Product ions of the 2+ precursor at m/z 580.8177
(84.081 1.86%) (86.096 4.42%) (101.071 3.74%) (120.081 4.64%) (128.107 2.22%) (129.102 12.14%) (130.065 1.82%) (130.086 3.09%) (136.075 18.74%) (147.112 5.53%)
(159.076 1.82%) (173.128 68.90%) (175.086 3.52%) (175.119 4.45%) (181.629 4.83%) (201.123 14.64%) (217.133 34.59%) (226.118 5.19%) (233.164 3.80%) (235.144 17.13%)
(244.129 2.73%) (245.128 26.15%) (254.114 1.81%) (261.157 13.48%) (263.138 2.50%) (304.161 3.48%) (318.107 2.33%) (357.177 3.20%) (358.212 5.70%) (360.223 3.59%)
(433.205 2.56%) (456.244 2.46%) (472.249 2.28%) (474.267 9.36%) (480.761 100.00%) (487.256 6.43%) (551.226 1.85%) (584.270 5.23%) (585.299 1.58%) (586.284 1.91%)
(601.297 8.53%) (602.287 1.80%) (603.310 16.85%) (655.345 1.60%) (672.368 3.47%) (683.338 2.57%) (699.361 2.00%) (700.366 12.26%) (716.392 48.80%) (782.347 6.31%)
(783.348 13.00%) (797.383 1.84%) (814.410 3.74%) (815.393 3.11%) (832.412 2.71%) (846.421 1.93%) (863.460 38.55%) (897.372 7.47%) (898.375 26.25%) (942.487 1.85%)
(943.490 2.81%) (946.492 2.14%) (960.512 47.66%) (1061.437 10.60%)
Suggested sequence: TVPFLENVNK, probability 0.99
PTMs: none; Chemical formula: C53H85N13O16; Calculated mass: 1159.6237 Da; Intensity explained: 74%; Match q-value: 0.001; Species: Arabidopsis thaliana; Measured neutral mass: 1159.621 Da; Cleavage: one end was not made by the enzyme; Order not shown by the fragments: T1-V2
Annotated peaks:
480.761 y8²⁺
173.128 a2
716.392 y6
960.512 y8
863.460 y7
217.133 internal PF-CO
245.128 internal PF
603.310 y5
201.123 b2
261.157 y2
700.366 internal PFLENV
129.102 y1-H2O
474.267 y4
601.297 internal PFLEN
487.256 internal PFLE
358.212 internal PFL
147.112 y1
120.081 F immonium
86.096 L/I immonium
360.223 y3
357.177 internal LEN
130.086 y1-NH3
943.490 y8-NH3
244.129 y2-NH3
456.244 internal LENV
472.249 y8-NH3²⁺
699.361 y6-NH3
586.284 y5-NH3
84.081 K-NH3 immonium
585.299 y5-H2O

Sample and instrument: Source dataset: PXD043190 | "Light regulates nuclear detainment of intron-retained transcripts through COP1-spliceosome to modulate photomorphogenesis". Taxonomy: Arabidopsis thaliana. Conditions of this sample: genotype: DCS2 overexpression (YFP tag); treatment: immunoprecipitation bait DCS2 (YFP tag). The digestion used trypsin. Run on Orbitrap Fusion, fragmented with HCD.